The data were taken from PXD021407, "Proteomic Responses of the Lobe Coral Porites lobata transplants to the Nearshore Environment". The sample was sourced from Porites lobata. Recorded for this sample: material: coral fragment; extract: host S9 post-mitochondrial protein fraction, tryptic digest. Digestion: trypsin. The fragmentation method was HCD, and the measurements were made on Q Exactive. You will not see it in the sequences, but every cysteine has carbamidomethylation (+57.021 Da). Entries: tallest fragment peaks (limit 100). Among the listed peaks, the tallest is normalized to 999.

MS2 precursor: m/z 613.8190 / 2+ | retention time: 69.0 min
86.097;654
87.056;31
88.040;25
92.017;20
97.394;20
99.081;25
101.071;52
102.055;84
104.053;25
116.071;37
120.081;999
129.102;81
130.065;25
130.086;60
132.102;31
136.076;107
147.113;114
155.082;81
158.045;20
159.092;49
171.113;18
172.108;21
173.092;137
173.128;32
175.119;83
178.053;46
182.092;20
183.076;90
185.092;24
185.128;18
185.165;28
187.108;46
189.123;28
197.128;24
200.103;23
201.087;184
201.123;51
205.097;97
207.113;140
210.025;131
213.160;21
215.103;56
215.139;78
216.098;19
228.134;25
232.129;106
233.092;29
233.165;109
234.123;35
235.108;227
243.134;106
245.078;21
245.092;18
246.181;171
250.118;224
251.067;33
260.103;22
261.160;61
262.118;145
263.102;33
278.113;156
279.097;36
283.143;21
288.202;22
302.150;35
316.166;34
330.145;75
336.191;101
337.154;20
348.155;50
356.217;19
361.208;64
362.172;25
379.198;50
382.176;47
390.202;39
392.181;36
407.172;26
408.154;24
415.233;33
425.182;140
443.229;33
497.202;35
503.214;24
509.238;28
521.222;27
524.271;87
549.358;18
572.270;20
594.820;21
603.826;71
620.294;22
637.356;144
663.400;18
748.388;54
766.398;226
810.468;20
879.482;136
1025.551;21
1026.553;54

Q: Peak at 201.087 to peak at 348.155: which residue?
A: Peak-to-peak difference 147.068; matches phenylalanine (F), residue mass 147.068.

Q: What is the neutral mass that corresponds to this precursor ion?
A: It is 1225.623 Da, since (m/z − 1.00728) × 2 gives that value.

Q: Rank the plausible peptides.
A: EAFLELYDVK
Assignment confidence: 99%

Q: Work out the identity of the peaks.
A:
- y1 +K, 147.113
- y2 +V, 246.181
- y3 +D, 361.208
- y4 +Y, 524.271
- y5 +L, 637.356
- y6 +E, 766.398
- y7 +L, 879.482
- y8 +F, 1026.553
- b2 +EA, 201.087
- b3 +F, 348.155
- y1-18, 129.102
- y1-17, 130.086
- y6-18, 748.388
- b2-18, 183.076
- b3-18, 330.145
- b4-18, 443.229
- b5-18, 572.270
- a1, 102.055
- a2, 173.092
- int(DV-28), 187.108
- int(DV), 215.103
- int(LE-28), 215.139
- int(FL-28), 233.165
- int(LE), 243.134
- int(FL), 261.160
- int(YD), 279.097
- int(LEL), 356.217
- int(FLE), 390.202
- int(LYD), 392.181
- int(ELYD), 521.222
- L/I immonium, 86.097
- D immonium, 88.040
- F immonium, 120.081
- Y immonium, 136.076

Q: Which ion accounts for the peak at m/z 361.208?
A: The peak at m/z 361.208 belongs to y3, i.e. the last 3 residues (DVK), charge 1+.

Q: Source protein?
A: Sulfatase N-terminal domain-containing protein (PLOB_00033185, A0ABN8NZ64), residues 461 to 470.

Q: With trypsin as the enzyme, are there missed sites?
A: None were missed.